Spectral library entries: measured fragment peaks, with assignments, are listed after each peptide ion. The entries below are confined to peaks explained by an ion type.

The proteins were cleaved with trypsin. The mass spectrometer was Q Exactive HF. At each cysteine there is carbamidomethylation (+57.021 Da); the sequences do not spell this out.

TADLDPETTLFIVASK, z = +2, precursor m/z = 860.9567
145.096, 17 (a2)
173.091, 21 (b2)
201.122, 20 (int. DL-CO)
227.102, 4 (int. PE)
229.117, 15 (int. DL)
288.117, 79 (b3)
305.180, 8 (y3)
344.143, 26 (int. DLD)
373.206, 8 (a4)
401.200, 2 (b4)
404.248, 8 (y4)
498.216, 5 (b5-H2O)
516.228, 22 (b5)
517.334, 5 (y5)
603.339, 11 (y11++)
664.400, 5 (y6)
689.346, 4 (int. PETTLF)
979.581, 7 (y9)
1205.674, 100 (y11)
1320.699, 27 (y12)
P(correct): 99%

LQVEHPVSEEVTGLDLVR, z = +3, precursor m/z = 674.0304
169.133, 12 (int. PV-CO)
173.128, 8 (int. VT-CO)
175.118, 33 (y1)
185.164, 12 (int. LV-CO)
197.128, 10 (int. PV)
201.122, 23 (int. VT)
213.159, 3 (int. LV)
229.117, 10 (int. VE)
242.149, 27 (b2)
366.177, 3 (int. VEH)
387.269, 16 (y3)
502.296, 24 (y4)
615.382, 12 (y5)
672.402, 70 (y6)
773.449, 100 (y7)
872.517, 9 (y8)
889.964, 9 (y16++)
1148.552, 36 (b10)
P(correct): 95%